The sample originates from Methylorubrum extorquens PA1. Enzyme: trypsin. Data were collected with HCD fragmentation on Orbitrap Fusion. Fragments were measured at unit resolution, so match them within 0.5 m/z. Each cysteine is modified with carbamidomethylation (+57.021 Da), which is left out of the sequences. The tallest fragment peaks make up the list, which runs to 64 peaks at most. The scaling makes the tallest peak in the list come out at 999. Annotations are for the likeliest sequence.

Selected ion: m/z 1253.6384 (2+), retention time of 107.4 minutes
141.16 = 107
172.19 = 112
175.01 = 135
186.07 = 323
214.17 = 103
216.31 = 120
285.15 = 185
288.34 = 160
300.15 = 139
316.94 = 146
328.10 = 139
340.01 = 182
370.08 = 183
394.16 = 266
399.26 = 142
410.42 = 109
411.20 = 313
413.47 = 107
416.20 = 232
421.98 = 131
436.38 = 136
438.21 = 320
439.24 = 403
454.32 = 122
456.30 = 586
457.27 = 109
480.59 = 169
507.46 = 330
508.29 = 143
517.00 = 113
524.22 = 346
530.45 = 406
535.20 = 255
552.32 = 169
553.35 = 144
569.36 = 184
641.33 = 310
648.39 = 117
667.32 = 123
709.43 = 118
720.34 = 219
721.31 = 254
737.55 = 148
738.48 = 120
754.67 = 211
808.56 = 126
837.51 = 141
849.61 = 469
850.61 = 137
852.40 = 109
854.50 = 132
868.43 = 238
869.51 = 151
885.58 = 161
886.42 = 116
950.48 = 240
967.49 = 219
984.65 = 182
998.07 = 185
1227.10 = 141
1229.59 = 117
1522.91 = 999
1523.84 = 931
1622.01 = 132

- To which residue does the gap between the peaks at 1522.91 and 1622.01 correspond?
  The step is 99.10; valine (V) has residue mass 99.07 and matches it.

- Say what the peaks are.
  288.34 [y2] | 530.45 [y4] | 849.61 [y7] | 1522.91 [y13] | 1622.01 [y14] | 172.19 [b2] | 456.30 [b5] | 569.36 [b6] | 885.58 [b9] | 984.65 [b10] | 399.26 [y3-NH3] | 438.21 [b5-H2O] | 439.24 [b5-NH3] | 552.32 [b6-NH3] | 737.55 [b8-NH3] | 868.43 [b9-NH3] | 967.49 [b10-NH3] | 457.27 [b5 isotope] | 850.61 [y7 isotope] | 869.51 [b9-NH3 isotope] | 886.42 [b9 isotope] | 1523.84 [y13 isotope]

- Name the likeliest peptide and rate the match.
  GNANVINAMVPLANMFGYVNQLR [almost certain, 99%]

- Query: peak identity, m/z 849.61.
  Ion y7 is the peak at m/z 849.61: the last 7 residues (GYVNQLR), charge 1+.

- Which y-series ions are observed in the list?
  y2, y4, y7, y13 and y14.

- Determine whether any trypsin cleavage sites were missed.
  Zero missed sites.